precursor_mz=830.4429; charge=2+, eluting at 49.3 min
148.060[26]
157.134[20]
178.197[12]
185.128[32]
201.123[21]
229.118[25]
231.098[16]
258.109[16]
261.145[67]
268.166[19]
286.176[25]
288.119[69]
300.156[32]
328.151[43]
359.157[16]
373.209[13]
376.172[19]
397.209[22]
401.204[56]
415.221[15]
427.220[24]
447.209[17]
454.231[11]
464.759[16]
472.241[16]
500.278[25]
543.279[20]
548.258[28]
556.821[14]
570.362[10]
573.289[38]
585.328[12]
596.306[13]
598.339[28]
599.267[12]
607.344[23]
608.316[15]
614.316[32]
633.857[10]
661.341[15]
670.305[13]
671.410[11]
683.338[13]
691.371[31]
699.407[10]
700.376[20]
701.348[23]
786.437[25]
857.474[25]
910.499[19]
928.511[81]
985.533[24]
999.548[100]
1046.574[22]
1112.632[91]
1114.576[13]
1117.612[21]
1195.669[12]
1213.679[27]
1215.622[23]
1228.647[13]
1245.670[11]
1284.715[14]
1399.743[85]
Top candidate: ALTEQASKVALTADLE
Est. probability: 99%
PTMs: none
Chemical formula: C71H122N18O27
Monoisotopic mass: 1658.8727 Da
Matched intensity: 80%
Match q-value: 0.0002
Protein match: Ferredoxin--NADP reductase, chloroplastic (LOC112286667, A9SX66)
Location: 65-80
Protein's organism: Physcomitrium patens
Measured neutral mass: 1658.871 Da
Order not shown by the fragments: A1-L2, K8-V9
Matched peaks: 148.060 y1; 157.134 a2; 185.128 b2; 201.123 int. DL-CO; 229.118 int. DL; 231.098 int. TE; 258.109 int. EQ; 261.145 y2; 268.166 b3-H2O; 286.176 b3; 288.119 int. TAD; 300.156 int. ADL; 359.157 int. TEQ; 376.172 y3; 397.209 b4-H2O; 401.204 int. LTAD; 415.221 b4; 447.209 y4; 464.759 b9 2+; 472.241 int. LTEQ; 500.278 b10 2+; 543.279 b5; 548.258 y5; 556.821 b11 2+; 596.306 b6-H2O; 598.339 b12-H2O 2+; 607.344 b12 2+; 614.316 b6; 633.857 b13-H2O 2+; 661.341 y6; 683.338 b7-H2O; 691.371 b14-H2O 2+; 700.376 b14 2+; 701.348 b7; 910.499 b9-H2O; 928.511 b9; 999.548 b10; 1046.574 y10; 1112.632 b11; 1117.612 y11; 1195.669 b12-H2O; 1213.679 b12; 1228.647 y12-NH3; 1245.670 y12; 1284.715 b13; 1399.743 b14

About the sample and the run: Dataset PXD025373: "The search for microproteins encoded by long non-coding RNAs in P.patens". The specimen is from Physcomitrium patens. Sample details: material: gametophore; extract: endogenous peptides. No protease was added before measurement. Setup: Q Exactive HF, HCD.